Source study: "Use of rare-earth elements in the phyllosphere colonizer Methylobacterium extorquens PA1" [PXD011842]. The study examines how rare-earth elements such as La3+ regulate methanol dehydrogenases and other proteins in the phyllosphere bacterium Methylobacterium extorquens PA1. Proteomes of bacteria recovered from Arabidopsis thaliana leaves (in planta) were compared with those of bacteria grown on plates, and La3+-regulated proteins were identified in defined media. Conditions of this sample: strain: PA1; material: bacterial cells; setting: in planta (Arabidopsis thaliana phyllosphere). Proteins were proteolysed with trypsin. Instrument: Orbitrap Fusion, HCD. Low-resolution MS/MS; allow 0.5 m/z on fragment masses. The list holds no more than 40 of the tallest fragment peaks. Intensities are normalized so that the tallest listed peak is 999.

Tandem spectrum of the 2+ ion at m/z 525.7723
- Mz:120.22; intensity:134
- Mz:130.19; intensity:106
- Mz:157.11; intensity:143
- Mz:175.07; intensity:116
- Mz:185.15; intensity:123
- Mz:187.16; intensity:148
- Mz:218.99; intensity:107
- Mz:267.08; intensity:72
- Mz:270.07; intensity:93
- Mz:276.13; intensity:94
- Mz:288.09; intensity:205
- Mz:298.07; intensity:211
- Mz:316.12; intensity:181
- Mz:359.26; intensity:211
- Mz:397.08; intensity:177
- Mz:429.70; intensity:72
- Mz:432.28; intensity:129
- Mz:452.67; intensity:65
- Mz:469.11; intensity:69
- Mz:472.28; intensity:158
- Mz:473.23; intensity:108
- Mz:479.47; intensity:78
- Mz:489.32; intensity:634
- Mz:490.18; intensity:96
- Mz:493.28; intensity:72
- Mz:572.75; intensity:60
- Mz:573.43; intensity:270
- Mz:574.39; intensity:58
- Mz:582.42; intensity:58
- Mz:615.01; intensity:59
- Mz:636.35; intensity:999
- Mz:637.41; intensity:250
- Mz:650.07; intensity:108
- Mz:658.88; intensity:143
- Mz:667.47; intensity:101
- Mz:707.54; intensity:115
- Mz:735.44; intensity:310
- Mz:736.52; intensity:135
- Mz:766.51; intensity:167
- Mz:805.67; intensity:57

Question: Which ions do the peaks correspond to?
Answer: {"636.35": "y6", "489.32": "y5", "735.44": "y7", "637.41": "y6 iso1", "298.07": "b2-H2O", "288.09": "a2", "316.12": "b2", "472.28": "y5-NH3", "157.11": "y1-H2O", "736.52": "y7 iso1", "120.22": "imm F", "432.28": "y4", "175.07": "y1", "490.18": "y5 iso1", "276.13": "y2"}

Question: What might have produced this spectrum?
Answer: EWVFGGVTR (secure)

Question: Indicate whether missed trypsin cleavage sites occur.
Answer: Zero missed sites.